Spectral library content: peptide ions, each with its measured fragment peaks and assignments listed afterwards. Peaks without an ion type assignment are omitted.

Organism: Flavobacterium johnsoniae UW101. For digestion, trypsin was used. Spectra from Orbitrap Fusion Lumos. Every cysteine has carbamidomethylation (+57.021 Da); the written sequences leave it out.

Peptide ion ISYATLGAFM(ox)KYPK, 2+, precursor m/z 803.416
136.075   100% Imm-Y
244.164   63% y2
893.482   56% y8-CH4SO
957.479   53% y8
346.174   51% b3-H2O
251.101   28% internal SY
1107.611   28% y10-CH4SO
276.135   27% internal M(ox)K
223.107   25% internal SY-CO
407.227   24% y3
1006.565   23% y9-CH4SO
1070.562   21% y9
1171.609   21% y10
201.122   20% b2
518.258   20% b5-H2O
322.138   19% internal SYA
1178.646   17% y11-CH4SO
318.143   15% internal YAT-H2O
1242.644   13% y11
535.320   12% y4
336.153   12% internal YAT
900.457   12% y7
226.154   12% y2-H2O
173.127   11% a2
235.107   11% internal YA
836.458   10% y7-CH4SO
295.110   10% internal FM(ox)
207.112   10% internal YA-CO
364.184   9% b3
Probability correct: 99%

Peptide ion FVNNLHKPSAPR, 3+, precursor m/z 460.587
527.290   100% y5
120.080   97% Imm-F
219.148   52% a2
655.385   30% y6
567.308   29% y10 2+
792.442   24% y7
266.159   17% internal HK
229.091   14% internal NN
558.796   13% y10-NH3 2+
616.842   12% y11 2+
342.175   10% internal NNL
175.118   10% y1
430.238   8% y4
255.143   7% y2-NH3
479.232   7% internal NNLH
247.142   6% b2
396.726   5% y7 2+
328.159   5% internal VNN
272.169   4% y2
905.525   4% y8
201.097   4% internal NN-CO
251.148   4% internal LH
Probability correct: 99%